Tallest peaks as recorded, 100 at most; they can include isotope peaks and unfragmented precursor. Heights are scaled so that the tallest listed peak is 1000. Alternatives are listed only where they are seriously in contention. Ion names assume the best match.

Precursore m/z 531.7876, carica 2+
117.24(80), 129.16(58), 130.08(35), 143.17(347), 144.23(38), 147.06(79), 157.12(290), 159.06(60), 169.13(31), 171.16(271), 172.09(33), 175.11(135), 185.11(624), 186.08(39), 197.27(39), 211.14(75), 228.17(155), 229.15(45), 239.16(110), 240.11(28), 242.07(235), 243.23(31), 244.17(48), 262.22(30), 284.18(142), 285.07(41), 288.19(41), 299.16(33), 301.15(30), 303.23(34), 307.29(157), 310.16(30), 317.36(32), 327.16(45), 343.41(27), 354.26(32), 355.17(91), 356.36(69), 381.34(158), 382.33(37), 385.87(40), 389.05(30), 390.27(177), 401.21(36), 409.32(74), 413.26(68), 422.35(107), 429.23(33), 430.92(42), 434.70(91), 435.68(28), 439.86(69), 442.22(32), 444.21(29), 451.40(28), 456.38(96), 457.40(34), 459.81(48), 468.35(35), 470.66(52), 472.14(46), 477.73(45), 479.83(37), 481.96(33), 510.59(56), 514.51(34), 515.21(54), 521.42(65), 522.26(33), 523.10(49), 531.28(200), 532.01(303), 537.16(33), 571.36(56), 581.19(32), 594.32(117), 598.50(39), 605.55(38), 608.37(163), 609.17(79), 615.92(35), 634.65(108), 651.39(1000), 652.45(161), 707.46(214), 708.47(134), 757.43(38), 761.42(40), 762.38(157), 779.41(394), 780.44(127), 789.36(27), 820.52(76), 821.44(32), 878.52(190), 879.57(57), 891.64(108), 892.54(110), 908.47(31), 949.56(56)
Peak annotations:
mz,ion
175.11,y1 +R
409.32,y3 +YA
594.32,y5 +GQ
651.39,y6 +G
779.41,y7 +Q
390.27,y7++
878.52,y8 +V
949.56,y9 +A
185.11,b2 +LA
284.18,b3 +V
228.17,y2-H2O
762.38,y7-NH3
157.12,a2 or y1-H2O
652.45,y6 isotope
780.44,y7 isotope
879.57,y8 isotope
First choice: LAVQGGQYAR
Certainty: confident, 99%
Elemental formula: C46H75N15O14; Mass error: -1.1 ppm; Share of listed intensity explained: 40%; From protein: Outer membrane protein assembly factor BamA (bamA, A0A2N9ASX0); Residues: 471-480

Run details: Taxon: Methylorubrum extorquens PA1. Sample details: strain: PA1; material: bacterial cells. Proteins were subjected to digestion with trypsin. Tandem mass spectra were obtained on Orbitrap Fusion by means of HCD fragmentation. Fragment m/z values are accurate only to about 0.5.